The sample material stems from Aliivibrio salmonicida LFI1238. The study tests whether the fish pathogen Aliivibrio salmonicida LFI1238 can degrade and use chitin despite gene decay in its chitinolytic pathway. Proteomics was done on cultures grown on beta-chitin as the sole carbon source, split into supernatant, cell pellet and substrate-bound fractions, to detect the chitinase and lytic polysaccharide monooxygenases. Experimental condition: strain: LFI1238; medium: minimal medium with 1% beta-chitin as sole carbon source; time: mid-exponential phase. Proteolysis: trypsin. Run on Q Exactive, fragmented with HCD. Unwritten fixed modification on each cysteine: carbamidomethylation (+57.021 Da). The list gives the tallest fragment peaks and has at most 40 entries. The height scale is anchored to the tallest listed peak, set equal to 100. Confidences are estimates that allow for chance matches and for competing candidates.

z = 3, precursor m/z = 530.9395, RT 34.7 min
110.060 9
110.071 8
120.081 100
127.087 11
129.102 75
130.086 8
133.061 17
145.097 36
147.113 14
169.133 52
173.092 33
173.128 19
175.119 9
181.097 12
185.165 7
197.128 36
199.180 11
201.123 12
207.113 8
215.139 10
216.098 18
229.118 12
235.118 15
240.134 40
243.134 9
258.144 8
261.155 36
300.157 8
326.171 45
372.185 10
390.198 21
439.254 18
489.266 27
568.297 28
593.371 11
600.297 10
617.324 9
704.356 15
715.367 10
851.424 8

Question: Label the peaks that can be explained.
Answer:
ion	m/z
y1 +N	133.061
y2 +K	261.155
y3 +E	390.198
y4 +V	489.266
y5 +Q	617.324
y6 +S	704.356
y7 +F	851.424
b2 +AT	173.092
y3-H2O	372.185
y5-NH3	600.297
y5-H2O^2+	300.157
a2	145.097
int PVE	326.171
int PVEL	439.254
int PVELE	568.297
int PVELEF	715.367
imm(F)	120.081

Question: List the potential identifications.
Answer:
- ATPVELEFSQVEKN - almost certain, 99%